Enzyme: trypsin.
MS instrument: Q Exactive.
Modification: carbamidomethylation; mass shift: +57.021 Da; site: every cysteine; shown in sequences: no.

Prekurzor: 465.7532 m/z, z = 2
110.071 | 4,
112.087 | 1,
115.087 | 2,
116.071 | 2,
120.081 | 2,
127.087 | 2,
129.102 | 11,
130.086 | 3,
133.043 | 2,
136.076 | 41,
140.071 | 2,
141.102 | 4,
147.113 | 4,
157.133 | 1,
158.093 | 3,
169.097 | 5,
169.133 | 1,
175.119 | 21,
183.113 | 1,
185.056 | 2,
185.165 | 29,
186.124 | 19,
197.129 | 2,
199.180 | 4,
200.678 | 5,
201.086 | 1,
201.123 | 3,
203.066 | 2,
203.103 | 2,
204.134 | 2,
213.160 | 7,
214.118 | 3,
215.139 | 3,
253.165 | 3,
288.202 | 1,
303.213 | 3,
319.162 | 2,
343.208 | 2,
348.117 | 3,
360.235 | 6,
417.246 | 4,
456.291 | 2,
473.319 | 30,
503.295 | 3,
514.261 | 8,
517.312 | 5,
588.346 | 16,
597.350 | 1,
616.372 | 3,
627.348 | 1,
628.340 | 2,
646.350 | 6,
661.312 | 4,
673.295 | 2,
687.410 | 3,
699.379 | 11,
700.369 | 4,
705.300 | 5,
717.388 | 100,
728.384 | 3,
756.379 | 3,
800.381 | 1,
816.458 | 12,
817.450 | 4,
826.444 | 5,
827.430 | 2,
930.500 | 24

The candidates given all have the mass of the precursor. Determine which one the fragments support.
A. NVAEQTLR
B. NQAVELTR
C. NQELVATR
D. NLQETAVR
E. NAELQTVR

Candidate A. Counting the matched b and y ions gives 7 for A, 3 for B, 3 for C, 3 for D and 5 for E.

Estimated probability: 0.99
Explained peaks: imm(R-NH3) = 112.09 | y1-NH3 = 158.09 | y1 = 175.12 | a2 = 186.12 | b2 = 214.12 | y2 = 288.20 | y4 = 517.31 | y5-H2O = 628.34 | y5 = 646.35 | y6-H2O = 699.38 | y6 = 717.39 | y7 = 816.46 | p = 930.50